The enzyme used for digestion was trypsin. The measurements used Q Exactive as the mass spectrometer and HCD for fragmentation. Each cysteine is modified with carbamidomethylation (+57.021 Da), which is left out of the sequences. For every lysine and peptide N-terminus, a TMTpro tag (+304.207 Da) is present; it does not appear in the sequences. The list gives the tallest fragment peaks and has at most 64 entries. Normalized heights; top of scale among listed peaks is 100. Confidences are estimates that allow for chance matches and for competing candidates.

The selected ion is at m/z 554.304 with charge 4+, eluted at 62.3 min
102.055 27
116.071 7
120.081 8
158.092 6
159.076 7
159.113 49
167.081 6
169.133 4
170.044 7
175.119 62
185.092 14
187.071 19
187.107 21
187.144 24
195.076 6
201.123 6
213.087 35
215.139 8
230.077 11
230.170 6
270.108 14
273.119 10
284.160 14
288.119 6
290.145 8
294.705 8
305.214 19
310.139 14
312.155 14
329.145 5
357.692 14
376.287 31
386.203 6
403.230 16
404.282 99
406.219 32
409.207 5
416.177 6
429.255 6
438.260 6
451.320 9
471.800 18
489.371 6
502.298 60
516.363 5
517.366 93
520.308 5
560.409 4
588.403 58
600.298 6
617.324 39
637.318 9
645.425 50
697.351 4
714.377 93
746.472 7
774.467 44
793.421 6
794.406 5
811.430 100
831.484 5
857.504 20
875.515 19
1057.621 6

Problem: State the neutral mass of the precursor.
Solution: Using (m/z − 1.00728) × 4, the mass is 2213.187 Da.

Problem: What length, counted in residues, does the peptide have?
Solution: 18 amino acid residues.

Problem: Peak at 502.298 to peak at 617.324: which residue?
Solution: The separation is 115.026, consistent with aspartate (D) at residue mass 115.027.

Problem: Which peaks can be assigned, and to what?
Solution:
175.12  y1 +R
290.15  y2 +D
403.23  y3 +L
502.30  y4 +V
617.32  y5 +D
714.38  y6 +P
357.69  y6(2+)
811.43  y7 +P
406.22  y7(2+)
404.28  b1 +V
517.37  b2 +L
588.40  b3 +A
645.43  b4 +G
774.47  b5 +E
875.52  b6 +T
158.09  y1-NH3
273.12  y2-NH3
386.20  y3-NH3
600.30  y5-NH3
697.35  y6-NH3
793.42  y7-H2O
794.41  y7-NH3
857.50  b6-H2O
1057.62  b8-H2O
376.29  a1
489.37  a2
560.41  a3
746.47  a5
159.08  internal-GE-CO
159.11  internal-SV-CO
185.09  internal-DP-CO
187.07  internal-GE
187.11  internal-SV
187.14  internal-TL-CO
201.12  internal-LS
213.09  internal-DP
215.14  internal-TL
230.08  internal-ND
270.11  internal-GET-H2O
288.12  internal-GET
310.14  internal-DPP
312.16  internal-PDV
329.15  internal-VND
409.21  internal-PPDV
416.18  internal-SVND
637.32  internal-PPDVLD
102.06  Imm-E
305.21  tag ion

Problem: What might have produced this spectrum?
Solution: VLAGETLSVNDPPDVLDR
Conf.: firm, 99%

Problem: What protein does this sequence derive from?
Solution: Interleukin enhancer-binding factor 3 (ILF3, Q12906), residues 183 to 200.

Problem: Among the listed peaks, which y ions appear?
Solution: y1, y2, y3, y4, y5, y6 and y7.

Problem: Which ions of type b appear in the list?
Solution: b1, b2, b3, b4, b5 and b6.